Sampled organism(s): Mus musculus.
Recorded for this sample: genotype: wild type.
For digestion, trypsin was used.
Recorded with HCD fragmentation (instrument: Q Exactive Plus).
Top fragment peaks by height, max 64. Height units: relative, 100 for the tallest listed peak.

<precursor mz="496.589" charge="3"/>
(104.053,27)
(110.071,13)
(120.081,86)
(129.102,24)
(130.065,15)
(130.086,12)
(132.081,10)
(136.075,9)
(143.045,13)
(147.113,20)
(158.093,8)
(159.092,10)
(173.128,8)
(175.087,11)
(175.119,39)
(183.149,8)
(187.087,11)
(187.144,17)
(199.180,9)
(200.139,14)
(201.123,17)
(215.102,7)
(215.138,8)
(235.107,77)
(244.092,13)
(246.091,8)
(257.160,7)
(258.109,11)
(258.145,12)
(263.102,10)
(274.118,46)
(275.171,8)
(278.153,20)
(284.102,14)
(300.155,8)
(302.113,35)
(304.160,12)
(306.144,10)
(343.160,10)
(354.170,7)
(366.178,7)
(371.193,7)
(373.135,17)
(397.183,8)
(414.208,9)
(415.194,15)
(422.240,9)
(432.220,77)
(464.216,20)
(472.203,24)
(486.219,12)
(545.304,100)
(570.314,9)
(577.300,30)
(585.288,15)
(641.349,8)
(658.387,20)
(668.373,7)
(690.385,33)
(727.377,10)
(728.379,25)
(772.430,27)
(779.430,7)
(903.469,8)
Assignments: [(175.119, "y(1)+"), (304.160, "y(2)+"), (432.220, "y(3)+"), (545.304, "y(4)+"), (658.387, "y(5)+"), (772.430, "y(6)+"), (903.469, "y(7)+"), (215.102, "b(2)+"), (343.160, "b(3)+"), (472.203, "b(4)+"), (585.288, "b(5)+"), (158.093, "y(1)-NH3+"), (414.208, "y(3)-H2O+"), (415.194, "y(3)-NH3+"), (371.193, "internal-QEI"), (373.135, "internal-DQE"), (486.219, "internal-DQEI"), (104.053, "imm. M")]
Best candidate: VDQEIMNIIQER - 99%
Elemental formula: C62H106N18O22S | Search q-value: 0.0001 | From protein: NADH dehydrogenase [ubiquinone] 1 beta subcomplex subunit 10 (Ndufb10, Q9DCS9) | Taxon: Mus musculus